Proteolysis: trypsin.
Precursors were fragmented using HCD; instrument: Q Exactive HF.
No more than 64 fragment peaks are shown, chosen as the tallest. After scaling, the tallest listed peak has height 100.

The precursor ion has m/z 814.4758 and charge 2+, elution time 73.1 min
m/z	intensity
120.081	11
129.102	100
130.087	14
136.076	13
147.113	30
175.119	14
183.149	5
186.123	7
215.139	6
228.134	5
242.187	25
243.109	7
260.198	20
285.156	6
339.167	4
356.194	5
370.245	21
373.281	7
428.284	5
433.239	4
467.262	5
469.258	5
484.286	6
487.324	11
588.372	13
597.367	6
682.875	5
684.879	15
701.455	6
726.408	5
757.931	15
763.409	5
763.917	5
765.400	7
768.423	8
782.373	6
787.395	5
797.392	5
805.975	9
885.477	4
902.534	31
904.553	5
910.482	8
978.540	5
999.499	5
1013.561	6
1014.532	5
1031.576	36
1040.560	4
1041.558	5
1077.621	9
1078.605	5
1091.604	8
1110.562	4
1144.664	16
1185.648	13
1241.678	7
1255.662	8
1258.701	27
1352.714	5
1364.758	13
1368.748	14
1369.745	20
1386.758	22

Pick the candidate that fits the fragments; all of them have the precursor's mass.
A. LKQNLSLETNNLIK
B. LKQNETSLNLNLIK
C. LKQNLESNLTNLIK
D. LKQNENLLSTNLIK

Candidate C: LKQNLESNLTNLIK. b and y ion matches: 16 for A, 14 for B, 20 for C and 16 for D.

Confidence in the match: 99%
Peak labels:
y1: 147.113
y2: 260.198
y3: 373.281
y4: 487.324
y5: 588.372
y6: 701.455
y8: 902.534
y9: 1031.576
y10: 1144.664
y11: 1258.701
y12: 1386.758
y13^2: 757.931
b2: 242.187
b3: 370.245
b4: 484.286
b5: 597.367
b6: 726.408
b11: 1255.662
b12: 1368.748
b12^2: 684.879
y1-H2O: 129.102
y1-NH3: 130.087
y9-H2O: 1013.561
y11-NH3: 1241.678
b4-NH3: 467.262
int(LT): 215.139
int(NL): 228.134
int(QN): 243.109
int(QNL): 356.194
b12 M+1: 1369.745